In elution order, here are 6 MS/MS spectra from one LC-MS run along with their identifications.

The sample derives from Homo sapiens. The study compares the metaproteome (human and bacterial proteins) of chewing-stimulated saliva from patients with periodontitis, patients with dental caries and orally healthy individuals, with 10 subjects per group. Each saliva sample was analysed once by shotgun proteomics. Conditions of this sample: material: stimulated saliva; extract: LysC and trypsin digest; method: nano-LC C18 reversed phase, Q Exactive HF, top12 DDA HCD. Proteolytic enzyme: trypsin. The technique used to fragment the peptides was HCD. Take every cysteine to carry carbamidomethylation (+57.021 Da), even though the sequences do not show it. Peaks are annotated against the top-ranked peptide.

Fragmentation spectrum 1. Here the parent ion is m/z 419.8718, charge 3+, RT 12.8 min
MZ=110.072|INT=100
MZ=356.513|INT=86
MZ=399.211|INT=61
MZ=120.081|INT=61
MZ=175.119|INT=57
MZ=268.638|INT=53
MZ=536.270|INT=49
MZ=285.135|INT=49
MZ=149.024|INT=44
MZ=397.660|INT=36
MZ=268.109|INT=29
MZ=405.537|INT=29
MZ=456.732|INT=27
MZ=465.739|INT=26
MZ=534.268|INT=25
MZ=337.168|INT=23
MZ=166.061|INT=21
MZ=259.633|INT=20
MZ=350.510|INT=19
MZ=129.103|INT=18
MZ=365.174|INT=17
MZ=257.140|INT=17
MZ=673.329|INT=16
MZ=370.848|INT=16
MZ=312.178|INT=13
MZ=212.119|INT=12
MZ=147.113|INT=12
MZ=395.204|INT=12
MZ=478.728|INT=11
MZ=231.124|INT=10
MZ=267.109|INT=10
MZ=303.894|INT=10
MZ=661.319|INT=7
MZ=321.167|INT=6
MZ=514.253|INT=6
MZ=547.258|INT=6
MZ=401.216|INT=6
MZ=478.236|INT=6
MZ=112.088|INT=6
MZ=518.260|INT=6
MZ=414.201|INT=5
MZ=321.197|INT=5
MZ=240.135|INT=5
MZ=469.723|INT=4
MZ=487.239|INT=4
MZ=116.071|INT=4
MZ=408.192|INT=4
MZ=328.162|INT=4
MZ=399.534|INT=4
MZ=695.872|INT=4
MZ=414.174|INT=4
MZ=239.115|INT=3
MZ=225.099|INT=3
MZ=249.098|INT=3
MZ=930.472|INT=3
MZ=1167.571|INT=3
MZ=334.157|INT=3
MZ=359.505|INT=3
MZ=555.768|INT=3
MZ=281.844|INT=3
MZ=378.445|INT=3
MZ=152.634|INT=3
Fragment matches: 110.072: imm. H, 112.088: imm. R-17, 120.081: imm. F, 175.119: y1, 225.099: HS internal, 239.115: HE-28 internal, 249.098: HE-18 internal, 259.633: y4-18^2, 267.109: HE internal, 268.638: y4^2, 312.178: y2, 328.162: y5-18^2, 337.168: y5^2, 356.513: y8^3, 395.204: HEK internal, 399.211: y3, 401.216: y6^2, 456.732: y7-18^2, 465.739: y7^2, 518.260: y4-18, 534.268: y8^2, 536.270: y4, 673.329: y5, 930.472: y7
ID: (carb)-FHEKHHSHR - 98%

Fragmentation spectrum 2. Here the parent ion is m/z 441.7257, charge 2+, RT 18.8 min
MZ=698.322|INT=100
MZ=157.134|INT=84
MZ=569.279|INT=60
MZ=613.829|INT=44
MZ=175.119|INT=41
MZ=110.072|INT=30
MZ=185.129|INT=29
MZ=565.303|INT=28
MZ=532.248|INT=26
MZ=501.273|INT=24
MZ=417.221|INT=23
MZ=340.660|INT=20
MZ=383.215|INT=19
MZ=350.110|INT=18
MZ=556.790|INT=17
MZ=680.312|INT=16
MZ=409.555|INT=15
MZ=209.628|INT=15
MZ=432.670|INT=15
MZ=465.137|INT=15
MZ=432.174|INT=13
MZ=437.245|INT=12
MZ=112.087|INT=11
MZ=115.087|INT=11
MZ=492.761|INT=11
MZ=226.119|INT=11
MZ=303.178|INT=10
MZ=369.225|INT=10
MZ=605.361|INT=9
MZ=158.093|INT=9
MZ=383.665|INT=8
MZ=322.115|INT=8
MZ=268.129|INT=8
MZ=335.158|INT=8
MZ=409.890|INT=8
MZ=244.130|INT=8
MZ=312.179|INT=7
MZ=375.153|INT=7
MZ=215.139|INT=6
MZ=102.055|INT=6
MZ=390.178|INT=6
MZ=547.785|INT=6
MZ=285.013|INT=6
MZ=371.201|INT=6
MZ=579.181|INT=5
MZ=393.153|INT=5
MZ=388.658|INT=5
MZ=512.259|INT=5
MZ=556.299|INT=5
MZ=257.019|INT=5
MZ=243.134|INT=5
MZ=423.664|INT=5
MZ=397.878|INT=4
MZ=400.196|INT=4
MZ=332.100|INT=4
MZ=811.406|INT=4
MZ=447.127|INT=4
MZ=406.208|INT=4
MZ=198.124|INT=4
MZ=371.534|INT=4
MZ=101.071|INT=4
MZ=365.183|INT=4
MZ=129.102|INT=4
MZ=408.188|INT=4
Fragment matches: 102.055: imm. E, 110.072: imm. H, 112.087: imm. R-17, 157.134: a2, 158.093: y1-17, 175.119: y1, 185.129: b2, 215.139: LE-28 internal, 243.134: LE internal, 312.179: y2, 340.660: y6-18^2, 383.215: y3, 406.208: y7^2, 512.259: y4, 569.279: y5, 680.312: y6-18, 698.322: y6, 811.406: y7
ID: ALEGEAHR - 99%

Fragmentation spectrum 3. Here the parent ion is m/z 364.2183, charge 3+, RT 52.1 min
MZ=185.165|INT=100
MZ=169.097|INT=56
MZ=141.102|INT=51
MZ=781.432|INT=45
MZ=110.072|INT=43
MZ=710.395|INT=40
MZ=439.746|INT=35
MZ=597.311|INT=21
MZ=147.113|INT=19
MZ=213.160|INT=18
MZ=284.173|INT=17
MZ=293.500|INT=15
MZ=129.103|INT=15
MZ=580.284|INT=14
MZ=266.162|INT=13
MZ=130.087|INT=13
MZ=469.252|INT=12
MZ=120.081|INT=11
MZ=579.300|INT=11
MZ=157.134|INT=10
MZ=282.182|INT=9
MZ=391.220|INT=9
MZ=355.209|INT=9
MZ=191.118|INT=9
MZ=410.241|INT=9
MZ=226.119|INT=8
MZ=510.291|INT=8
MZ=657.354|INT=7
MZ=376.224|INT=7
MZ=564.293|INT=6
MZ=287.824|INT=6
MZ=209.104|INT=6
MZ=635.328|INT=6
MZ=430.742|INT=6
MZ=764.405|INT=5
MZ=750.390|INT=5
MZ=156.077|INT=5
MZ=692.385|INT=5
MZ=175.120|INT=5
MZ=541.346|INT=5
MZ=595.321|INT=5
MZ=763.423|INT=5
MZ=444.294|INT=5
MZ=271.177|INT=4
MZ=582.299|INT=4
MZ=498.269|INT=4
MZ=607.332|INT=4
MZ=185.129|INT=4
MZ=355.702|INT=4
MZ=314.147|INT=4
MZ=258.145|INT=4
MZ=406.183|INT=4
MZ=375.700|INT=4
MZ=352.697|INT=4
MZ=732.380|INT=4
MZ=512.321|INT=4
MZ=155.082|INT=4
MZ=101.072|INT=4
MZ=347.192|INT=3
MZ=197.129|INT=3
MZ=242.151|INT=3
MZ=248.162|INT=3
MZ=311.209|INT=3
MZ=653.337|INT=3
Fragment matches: 101.072: imm. Q, 110.072: imm. H, 129.103: y1-18, 130.087: y1-17, 141.102: PA-28 internal, 147.113: y1, 157.134: AI-28 internal, 169.097: PA internal, 185.129: AI internal, 185.165: a2, 197.129: VP internal, 209.104: AH internal, 213.160: b2, 242.151: IQ internal, 266.162: y2-18, 282.182: PAI internal, 284.173: y2, 293.500: y8^3, 314.147: QNA internal, 355.209: y3, 355.702: y6^2, 391.220: y7^2, 410.241: PAIQ internal, 439.746: y8^2, 469.252: y4, 580.284: y5-17, 595.321: PAIQNA internal, 597.311: y5, 710.395: y6, 764.405: y7-17, 781.432: y7
ID: LVPAIQNAHK - 99%

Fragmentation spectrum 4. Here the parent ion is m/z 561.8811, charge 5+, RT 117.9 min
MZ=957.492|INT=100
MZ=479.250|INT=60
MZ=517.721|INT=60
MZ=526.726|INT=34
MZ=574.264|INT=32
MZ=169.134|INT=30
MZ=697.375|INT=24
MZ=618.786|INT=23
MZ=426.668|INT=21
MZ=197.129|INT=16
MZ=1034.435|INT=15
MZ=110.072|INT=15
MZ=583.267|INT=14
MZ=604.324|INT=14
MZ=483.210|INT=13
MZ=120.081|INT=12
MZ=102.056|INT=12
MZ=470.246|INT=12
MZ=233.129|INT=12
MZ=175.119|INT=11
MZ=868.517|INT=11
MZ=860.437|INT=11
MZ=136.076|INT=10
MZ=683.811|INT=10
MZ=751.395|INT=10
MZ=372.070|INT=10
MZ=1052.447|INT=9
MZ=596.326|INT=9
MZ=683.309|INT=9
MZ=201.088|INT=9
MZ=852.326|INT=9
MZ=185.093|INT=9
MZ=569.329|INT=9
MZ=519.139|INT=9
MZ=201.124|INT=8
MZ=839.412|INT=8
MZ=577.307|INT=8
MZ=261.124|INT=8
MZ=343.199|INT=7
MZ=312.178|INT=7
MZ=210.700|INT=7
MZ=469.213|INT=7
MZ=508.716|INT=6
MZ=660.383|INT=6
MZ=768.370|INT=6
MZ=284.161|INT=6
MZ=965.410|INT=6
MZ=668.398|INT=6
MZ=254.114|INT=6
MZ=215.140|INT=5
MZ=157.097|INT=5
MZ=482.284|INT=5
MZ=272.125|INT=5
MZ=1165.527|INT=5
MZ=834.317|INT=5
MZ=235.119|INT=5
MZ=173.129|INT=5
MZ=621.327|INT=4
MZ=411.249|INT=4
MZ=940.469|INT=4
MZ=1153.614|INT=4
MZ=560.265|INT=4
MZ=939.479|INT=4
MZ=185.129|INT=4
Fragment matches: 102.056: imm. E, 110.072: imm. H, 136.076: imm. Y, 157.097: PS-28 internal, 169.134: PV-28 internal, 173.129: IS-28 internal, 175.119: y1, 185.093: PS internal, 185.129: LA internal, 197.129: PV internal, 201.088: AE internal, 201.124: IS internal, 233.129: y6^3, 235.119: b2, 254.114: SSP-18 internal, 261.124: PY internal, 272.125: SSP internal, 284.161: SPV internal, 312.178: y2, 411.249: y3, 426.668: b7^2, 470.246: y8-18^2, 479.250: y8^2, 482.284: y4, 483.210: b8^2, 517.721: b9-18^2, 526.726: b9^2, 574.264: b10-18^2, 577.307: y10^2, 583.267: b10^2, 596.326: y5, 618.786: b11^2, 683.309: b12^2, 683.811: b12^2 iso1, 697.375: y6, 834.317: b7-18, 852.326: b7, 860.437: y7, 939.479: y8-18, 940.469: y8-17, 957.492: y8, 965.410: b8, 1034.435: b9-18, 1052.447: b9, 1153.614: y10, 1165.527: b10
ID: HPSHDYDISLAELSSPVPYTNAVHR - 99%

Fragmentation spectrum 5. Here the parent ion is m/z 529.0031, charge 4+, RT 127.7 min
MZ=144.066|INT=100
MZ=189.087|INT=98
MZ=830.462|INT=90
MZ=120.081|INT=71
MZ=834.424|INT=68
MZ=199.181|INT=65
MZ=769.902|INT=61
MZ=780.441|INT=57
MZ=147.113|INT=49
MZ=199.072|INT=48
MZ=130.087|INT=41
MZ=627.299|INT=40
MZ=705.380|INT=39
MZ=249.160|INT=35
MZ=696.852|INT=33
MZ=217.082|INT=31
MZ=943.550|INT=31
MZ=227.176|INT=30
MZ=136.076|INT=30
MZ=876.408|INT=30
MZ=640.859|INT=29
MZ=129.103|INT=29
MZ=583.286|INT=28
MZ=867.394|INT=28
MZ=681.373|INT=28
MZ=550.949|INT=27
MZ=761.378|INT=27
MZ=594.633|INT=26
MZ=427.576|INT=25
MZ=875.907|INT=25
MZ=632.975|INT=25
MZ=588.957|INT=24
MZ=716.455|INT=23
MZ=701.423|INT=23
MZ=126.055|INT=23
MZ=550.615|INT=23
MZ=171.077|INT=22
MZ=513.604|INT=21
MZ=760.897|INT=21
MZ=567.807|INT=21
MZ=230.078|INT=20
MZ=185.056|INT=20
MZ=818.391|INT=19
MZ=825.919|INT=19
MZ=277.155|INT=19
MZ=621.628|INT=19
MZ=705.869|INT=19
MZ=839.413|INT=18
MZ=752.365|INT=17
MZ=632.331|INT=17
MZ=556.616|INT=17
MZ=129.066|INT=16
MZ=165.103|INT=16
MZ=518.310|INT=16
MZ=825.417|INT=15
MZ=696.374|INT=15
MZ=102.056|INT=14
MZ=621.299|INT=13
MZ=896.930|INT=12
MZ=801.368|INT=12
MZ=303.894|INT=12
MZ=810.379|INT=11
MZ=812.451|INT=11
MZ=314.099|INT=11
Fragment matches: 102.056: imm. E, 120.081: imm. F, 129.103: y1-18, 130.087: y1-17, 147.113: y1, 189.087: a2, 199.072: b2-18, 217.082: b2, 314.099: b3-18, 427.576: y10^3, 513.604: y12^3, 556.616: y13^3, 594.633: y14^3, 632.975: y15^3, 640.859: y10^2, 696.374: y11-18^2, 705.380: y11^2, 760.897: y12-18^2, 769.902: y12^2, 825.417: y13-18^2, 825.919: y13-17^2, 834.424: y13^2
ID: DTDNEEEIREAFRVFDK - 90%

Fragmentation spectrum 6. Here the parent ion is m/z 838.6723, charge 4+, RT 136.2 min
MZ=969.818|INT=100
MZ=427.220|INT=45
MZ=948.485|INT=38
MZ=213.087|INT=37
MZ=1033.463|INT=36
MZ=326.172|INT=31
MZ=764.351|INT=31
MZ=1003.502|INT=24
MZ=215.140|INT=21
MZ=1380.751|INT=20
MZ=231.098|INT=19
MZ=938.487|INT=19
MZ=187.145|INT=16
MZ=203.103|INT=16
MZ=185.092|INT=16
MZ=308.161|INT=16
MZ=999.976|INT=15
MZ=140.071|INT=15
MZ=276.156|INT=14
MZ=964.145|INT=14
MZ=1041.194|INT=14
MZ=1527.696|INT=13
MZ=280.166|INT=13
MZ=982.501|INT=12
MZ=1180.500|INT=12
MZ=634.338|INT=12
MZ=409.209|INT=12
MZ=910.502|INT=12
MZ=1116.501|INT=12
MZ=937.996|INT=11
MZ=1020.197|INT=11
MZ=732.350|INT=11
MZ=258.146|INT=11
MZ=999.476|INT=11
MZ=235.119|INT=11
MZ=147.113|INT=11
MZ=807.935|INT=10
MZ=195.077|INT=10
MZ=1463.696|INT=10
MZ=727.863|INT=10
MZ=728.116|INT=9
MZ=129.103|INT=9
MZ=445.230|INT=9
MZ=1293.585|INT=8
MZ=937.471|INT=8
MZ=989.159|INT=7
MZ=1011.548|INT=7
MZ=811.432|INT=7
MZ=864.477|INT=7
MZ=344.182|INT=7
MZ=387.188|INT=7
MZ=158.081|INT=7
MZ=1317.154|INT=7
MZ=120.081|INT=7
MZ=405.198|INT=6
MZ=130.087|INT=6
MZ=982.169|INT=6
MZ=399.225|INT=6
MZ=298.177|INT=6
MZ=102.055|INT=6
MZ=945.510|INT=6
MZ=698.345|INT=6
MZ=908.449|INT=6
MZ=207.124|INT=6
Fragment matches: 102.055: a1, 129.103: y1-18, 130.087: y1-17, 147.113: y1, 185.092: PS internal, 187.145: TL-28 internal, 203.103: y3^2, 207.124: PH-28 internal, 213.087: b2-18, 215.140: TL internal, 231.098: b2, 235.119: PH internal, 258.146: y2-18, 276.156: y2, 326.172: b3-18, 344.182: b3, 387.188: y3-18, 399.225: LTPS internal, 405.198: y3, 427.220: b4-18, 445.230: b4, 698.345: PSELRD internal, 732.350: y13-64^2, 764.351: y13^2, 908.449: y23^3, 937.471: y24^3, 969.818: y25^3, 999.476: y17^2, 999.976: y17^2 iso1, 1003.502: y26^3, 1033.463: y9, 1041.194: y27^3, 1116.501: y10-64, 1180.500: y10, 1293.585: y11, 1463.696: y13-64, 1527.696: y13
ID: ETLTPSELRDLVTQQLPHLM(ox)PSNCGLEEK - 90%